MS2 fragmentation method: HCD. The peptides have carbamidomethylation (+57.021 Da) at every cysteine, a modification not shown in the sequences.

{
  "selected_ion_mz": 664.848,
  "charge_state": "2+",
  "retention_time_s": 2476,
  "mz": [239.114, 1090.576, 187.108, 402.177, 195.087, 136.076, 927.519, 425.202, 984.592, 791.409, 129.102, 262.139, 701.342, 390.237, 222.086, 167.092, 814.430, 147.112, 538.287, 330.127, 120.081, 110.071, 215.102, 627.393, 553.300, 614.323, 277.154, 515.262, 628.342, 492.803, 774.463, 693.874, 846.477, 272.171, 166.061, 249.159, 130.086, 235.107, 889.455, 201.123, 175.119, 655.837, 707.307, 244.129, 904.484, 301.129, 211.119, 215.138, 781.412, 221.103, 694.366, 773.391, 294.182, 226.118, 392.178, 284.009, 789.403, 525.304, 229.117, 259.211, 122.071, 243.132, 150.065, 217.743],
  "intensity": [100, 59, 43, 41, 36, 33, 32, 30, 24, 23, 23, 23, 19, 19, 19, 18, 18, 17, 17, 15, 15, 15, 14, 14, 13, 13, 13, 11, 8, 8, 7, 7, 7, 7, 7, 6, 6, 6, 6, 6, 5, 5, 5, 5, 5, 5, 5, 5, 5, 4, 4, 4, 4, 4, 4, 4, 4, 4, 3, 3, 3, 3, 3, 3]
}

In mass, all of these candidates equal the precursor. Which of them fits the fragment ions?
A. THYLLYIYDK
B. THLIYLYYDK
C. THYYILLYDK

The peptide is THYLLYIYDK (A). The b and y ion matches total 15 for A, 9 for B and 11 for C.

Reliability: firm
Peak identities: b2 239.114, y8 1090.576, b3 402.177, imm. Y 136.076, y7 927.519, y3 425.202, b6 791.409, y1-H2O 129.102, y2 262.139, y5 701.342, int. YLL 390.237, y6 814.430, y1 147.112, y4 538.287, imm. H 110.071, int. YLLY 553.300, y9 2+ 614.323, int. YL 277.154, b4 515.262, b5 628.342, int. YL-CO 249.159, y1-NH3 130.086, precursor-H2O 2+ 655.837, y2-H2O 244.129, b7 904.484, int. HY 301.129, a2 211.119, b2-H2O 221.103, b6-H2O 773.391, int. IYD 392.178